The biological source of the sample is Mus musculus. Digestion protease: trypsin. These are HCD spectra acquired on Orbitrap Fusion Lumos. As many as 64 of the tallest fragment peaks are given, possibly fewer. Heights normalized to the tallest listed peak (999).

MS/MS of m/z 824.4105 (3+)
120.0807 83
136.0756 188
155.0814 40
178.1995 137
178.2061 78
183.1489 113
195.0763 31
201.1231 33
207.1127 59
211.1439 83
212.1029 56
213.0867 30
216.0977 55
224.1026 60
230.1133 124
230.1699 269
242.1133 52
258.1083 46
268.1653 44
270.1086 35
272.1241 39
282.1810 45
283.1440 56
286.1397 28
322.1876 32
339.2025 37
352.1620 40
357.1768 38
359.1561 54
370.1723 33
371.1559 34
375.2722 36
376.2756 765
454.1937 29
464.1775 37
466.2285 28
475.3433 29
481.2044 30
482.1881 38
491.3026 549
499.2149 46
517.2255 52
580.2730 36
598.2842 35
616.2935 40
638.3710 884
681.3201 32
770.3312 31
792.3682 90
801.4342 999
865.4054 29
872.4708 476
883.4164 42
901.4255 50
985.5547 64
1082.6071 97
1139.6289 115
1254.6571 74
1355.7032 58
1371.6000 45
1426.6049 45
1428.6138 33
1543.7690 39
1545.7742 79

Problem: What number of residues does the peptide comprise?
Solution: 21 residues.

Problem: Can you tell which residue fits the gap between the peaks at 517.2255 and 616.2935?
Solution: The two peaks differ by 99.0680; this matches valine (V), residue mass 99.0684.

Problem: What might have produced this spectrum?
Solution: GTTQEVDGLSQTDGPLAYFDK[+229.1629]
Probability correct: 0.99

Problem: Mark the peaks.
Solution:
  376.2756 y1
  491.3026 y2
  638.3710 y3
  801.4342 y4
  872.4708 y5
  985.5547 y6
  1082.6071 y7
  1139.6289 y8
  1254.6571 y9
  1355.7032 y10
  517.2255 b5
  616.2935 b6
  901.4255 b9
  242.1133 b3-18
  370.1723 b4-18
  371.1559 b4-17
  499.2149 b5-18
  598.2842 b6-18
  770.3312 b8-18
  883.4164 b9-18
  1371.6000 b14-18
  155.0814 int(GP)
  183.1489 int(PL-28)
  201.1231 int(LS)
  211.1439 int(PL)
  212.1029 int(TQ-18)
  216.0977 int(SQ)
  230.1133 int(TQ)
  258.1083 int(QE)
  268.1653 int(GPL)
  270.1086 int(DGP)
  272.1241 int(VDG)
  282.1810 int(PLA)
  286.1397 int(DGL)
  339.2025 int(GPLA)
  357.1768 int(QEV)
  359.1561 int(TQE)
  120.0807 imm. F
  136.0756 imm. Y
  230.1699 cleaved tag

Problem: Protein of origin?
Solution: Phospholipid-transporting ATPase 11C (Atp11c, Q9QZW0), residues 433 to 453.

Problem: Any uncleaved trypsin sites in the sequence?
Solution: The peptide contains none.

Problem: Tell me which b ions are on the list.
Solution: b5, b6 and b9.

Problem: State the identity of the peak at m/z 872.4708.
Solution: The ion y5 accounts for m/z 872.4708: the last 5 residues (AYFDK), charge 1+.